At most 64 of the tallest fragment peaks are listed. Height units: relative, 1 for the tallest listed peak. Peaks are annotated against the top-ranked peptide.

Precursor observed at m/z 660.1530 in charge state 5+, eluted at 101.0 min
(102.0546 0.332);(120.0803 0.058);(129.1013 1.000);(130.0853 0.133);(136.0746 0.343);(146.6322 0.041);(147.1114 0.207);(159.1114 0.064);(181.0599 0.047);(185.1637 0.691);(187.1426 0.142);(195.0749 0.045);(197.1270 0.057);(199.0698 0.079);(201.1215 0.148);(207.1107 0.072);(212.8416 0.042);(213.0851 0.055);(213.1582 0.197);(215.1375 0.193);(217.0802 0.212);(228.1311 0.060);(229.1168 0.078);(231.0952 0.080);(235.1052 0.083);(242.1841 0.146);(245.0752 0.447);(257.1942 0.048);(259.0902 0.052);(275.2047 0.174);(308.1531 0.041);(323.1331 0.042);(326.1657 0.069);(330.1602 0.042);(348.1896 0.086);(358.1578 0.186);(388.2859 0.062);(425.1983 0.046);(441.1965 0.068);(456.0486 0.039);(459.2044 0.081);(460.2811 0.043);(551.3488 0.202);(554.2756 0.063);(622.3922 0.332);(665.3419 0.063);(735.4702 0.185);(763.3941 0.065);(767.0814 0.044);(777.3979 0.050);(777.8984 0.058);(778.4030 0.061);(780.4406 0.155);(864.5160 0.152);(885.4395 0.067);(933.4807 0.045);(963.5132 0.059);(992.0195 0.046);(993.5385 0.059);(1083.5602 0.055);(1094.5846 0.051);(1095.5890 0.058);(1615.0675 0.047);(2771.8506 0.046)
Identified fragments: 129.10 = y_1-18, 185.16 = a_2, 136.07 = imm(Y), 102.05 = imm(E), 622.39 = y_5, 147.11 = y_1, 551.35 = y_4, 213.16 = b_2, 358.16 = int LDE, 735.47 = y_6, 275.20 = y_2, 864.52 = y_7, 130.09 = y_1-17, 348.19 = int LAY, 459.20 = int DELT, 388.29 = y_3, 993.54 = y_8, 257.19 = y_2-18, 330.16 = int TDL
Suggested sequence: VLDELTLTKTDLEM[Oxidation]QIESLNEELAYLKK as its M+1 isotope [good]
Mods: oxidation on M14
Calculated monoisotopic mass: 3294.7156 Da
Explained intensity: 56%
Backbone bonds with an ion: 9 of 27
Order taken from the database: V1-L2, D3-N20

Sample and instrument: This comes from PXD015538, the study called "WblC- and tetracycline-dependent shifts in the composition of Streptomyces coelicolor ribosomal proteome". Taxon: Streptomyces coelicolor A3(2). The study tests whether the antibiotic-responsive transcription factor WblC (WhiB7) changes the protein composition of ribosomes during tetracycline stress in Streptomyces coelicolor. 70S ribosome fractions from untreated wild type, tetracycline-treated wild type and tetracycline-treated ΔwblC cells were compared by label-free quantitative proteomics. Sample details: strain: A3(2); material: 70S ribosome fraction; genotype: wild type; treatment: untreated. Digested with trypsin. MS2 spectra: HCD, acquired on Q Exactive.